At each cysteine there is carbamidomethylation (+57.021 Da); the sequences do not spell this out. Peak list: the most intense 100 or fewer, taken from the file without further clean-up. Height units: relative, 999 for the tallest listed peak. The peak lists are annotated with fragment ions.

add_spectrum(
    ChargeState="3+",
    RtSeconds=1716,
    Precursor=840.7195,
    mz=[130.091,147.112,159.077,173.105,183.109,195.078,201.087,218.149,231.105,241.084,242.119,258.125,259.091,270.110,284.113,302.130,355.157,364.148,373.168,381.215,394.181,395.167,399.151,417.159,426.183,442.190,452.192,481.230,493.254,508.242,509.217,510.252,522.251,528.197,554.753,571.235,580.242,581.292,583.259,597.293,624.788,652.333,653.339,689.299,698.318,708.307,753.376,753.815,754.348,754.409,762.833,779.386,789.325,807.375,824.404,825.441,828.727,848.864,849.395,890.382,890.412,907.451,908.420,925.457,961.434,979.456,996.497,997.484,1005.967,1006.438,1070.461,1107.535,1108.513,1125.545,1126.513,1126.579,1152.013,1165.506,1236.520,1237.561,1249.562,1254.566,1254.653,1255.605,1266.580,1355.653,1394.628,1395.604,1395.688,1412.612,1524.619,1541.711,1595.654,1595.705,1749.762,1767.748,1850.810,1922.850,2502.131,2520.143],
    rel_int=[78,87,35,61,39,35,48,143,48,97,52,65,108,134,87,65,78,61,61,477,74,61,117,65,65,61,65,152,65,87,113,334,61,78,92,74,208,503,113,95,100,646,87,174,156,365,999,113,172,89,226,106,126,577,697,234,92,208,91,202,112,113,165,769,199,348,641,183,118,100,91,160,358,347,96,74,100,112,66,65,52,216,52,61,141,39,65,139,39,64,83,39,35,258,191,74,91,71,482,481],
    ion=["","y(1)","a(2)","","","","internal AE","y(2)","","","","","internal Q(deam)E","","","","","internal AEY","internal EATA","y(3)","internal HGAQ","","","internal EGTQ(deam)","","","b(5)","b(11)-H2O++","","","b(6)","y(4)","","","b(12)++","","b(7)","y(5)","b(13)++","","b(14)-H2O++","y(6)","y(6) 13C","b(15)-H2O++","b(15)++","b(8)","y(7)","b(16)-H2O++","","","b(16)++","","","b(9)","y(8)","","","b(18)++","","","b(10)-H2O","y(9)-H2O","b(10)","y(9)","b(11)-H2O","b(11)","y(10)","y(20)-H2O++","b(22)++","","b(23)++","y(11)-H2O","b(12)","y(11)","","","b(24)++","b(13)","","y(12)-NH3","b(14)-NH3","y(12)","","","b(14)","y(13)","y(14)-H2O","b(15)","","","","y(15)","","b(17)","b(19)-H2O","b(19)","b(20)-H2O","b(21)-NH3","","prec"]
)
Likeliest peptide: DAGAHGAQVTAEGTQ(deam)EATATAAEYAK
Reliability: 99%
Alternatives: none close
PTMs: deamidation on Q15
Calculated mass: 2519.1412 Da
Error: -1.8 ppm
Intensity explained: 77%
Backbone bonds with an ion: 21 of 25
Observed mass: 2519.137 Da

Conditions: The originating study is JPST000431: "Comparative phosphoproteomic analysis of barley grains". Sample details: organism: Hordeum vulgare; material: seed embryo; extract: phosphopeptide enrichment (HAMMOC). Enzyme: trypsin. The instrument used was TripleTOF 5600.